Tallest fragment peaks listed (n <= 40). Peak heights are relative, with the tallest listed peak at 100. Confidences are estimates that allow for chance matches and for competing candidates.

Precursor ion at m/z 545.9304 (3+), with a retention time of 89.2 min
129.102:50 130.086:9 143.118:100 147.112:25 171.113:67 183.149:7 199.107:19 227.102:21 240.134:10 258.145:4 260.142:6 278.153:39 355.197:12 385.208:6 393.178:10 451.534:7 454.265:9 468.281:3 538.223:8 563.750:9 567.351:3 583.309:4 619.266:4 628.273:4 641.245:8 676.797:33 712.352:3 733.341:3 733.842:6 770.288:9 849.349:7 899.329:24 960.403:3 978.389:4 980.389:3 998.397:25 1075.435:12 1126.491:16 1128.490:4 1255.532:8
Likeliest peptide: AVLPEKVEEC[Methylthio]VDMK
Assignment confidence: firm
Modified residues: methylthio (MMTS) blocking on C10; Molecular formula: C69H118N16O23S3; Calculated mass: 1634.7718 Da; Error: -1.5 ppm; Matched intensity: 90%; Cleavages seen: 11 of 13; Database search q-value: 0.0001; Source protein: Uncharacterized protein (AXG93_773s1860, A0A176WCI0); Location: 111-124
Explained peaks:
129.102 50 y1-H2O
130.086 9 y1-NH3
143.118 100 a2
147.112 25 y1
171.113 67 b2
183.149 7 none
199.107 19 int(PE-CO)
227.102 21 int(PE)
240.134 10 int(EK-H2O)
258.145 4 int(EK)
260.142 6 y2-H2O
278.153 39 y2
355.197 12 int(PEK)
385.208 6 none
393.178 10 y3
451.534 7 y11+++
454.265 9 int(PEKV)
468.281 3 int(LPEK)
538.223 8 none
563.750 9 y9++
567.351 3 none
583.309 4 int(PEKVE)
619.266 4 y10-H2O++
628.273 4 y10++
641.245 8 y5
676.797 33 y11++
712.352 3 int(PEKVEE)
733.341 3 y12++
733.842 6 none
770.288 9 y6
849.349 7 none
899.329 24 y7
960.403 3 none
978.389 4 none
980.389 3 y8-H2O
998.397 25 y8
1075.435 12 none
1126.491 16 y9
1128.490 4 none
1255.532 8 y10

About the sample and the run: Sample: Marchantia polymorpha. Cleavage enzyme: trypsin. Instrument and fragmentation method: Orbitrap Exploris 480, HCD.